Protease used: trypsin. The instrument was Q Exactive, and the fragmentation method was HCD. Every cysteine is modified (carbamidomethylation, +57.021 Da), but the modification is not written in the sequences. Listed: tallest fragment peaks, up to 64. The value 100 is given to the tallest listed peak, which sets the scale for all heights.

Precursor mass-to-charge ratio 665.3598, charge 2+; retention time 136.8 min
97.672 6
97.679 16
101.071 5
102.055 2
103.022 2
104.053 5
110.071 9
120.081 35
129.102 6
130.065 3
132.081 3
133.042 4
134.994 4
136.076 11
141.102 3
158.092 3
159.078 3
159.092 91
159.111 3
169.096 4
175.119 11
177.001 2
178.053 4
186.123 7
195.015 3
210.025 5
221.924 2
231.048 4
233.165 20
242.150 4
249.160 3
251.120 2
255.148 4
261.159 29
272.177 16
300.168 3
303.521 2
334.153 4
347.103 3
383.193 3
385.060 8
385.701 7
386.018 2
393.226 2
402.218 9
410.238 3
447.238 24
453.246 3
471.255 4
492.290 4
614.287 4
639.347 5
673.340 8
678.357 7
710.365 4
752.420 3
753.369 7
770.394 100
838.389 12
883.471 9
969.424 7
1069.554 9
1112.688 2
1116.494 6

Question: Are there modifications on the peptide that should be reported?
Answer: No reportable modification.

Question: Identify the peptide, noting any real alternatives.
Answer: IFWIPPTWNR
How sure: 99%
Could also be: nothing close

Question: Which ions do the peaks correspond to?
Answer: 175.119 -> y1+, 673.340 -> y5+, 770.394 -> y6+, 385.701 -> y6++, 883.471 -> y7+, 1069.554 -> y8+, 261.159 -> b2+, 447.238 -> b3+, 158.092 -> y1-NH3+, 753.369 -> y6-NH3+, 233.165 -> a2+, 272.177 -> internal WI-CO, 300.168 -> internal WI, 334.153 -> internal FW, 120.081 -> immonium F, 159.092 -> immonium W
Likely also present: QTGLAPALQFMCGEVFAR, charge 3, m/z 666.00; its peaks: 393.226 -> y3+, 471.255 -> b5+, 492.290 -> y4+, 639.347 -> b7+, 678.357 -> y6+, 838.389 -> y7+, 969.424 -> y8+, 1116.494 -> y9+